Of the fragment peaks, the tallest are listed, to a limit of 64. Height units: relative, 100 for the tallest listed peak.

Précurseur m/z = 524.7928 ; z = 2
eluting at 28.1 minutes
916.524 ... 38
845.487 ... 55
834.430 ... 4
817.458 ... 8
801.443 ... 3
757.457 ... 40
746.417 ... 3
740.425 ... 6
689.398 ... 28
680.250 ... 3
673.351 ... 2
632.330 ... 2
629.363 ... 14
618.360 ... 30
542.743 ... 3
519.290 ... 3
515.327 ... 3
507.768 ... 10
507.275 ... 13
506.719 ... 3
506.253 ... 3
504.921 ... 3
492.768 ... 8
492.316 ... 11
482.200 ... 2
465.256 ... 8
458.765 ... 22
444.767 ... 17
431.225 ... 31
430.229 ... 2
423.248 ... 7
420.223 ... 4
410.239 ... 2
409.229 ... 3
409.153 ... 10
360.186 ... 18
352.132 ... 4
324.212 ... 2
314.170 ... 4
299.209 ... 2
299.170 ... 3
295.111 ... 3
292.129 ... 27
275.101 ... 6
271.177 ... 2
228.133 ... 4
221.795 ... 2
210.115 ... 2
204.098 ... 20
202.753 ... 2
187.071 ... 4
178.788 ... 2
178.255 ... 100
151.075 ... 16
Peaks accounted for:
mz,ion
204.098,y2
360.186,y4
431.225,y5
629.363,y7
757.457,y8
292.129,b2
420.223,b3
519.290,b4
618.360,b5
689.398,b6
746.417,b7
845.487,b8
423.248,b8 2+
916.524,b9
458.765,b9 2+
187.071,y2-NH3
740.425,y8-NH3
275.101,b2-NH3
228.133,VAG internal
299.170,AGVA internal
Suggested sequence: YQKVVAGVAN
Estimated confidence: 99%
Elemental formula: C47H77N13O14
Mass error: -0.2 ppm
Bond coverage: 8 of 9
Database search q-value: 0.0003
Order not fixed by the main ion series: Y1-Q2

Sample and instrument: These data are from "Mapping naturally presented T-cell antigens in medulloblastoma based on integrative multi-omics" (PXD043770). Material from Homo sapiens was analysed. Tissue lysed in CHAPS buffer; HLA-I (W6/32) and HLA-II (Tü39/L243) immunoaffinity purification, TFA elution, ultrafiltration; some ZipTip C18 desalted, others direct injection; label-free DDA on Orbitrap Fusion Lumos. No protease step here; the peptides were measured undigested. The mass spectrometer used was Orbitrap Fusion Lumos, with CID as the fragmentation method.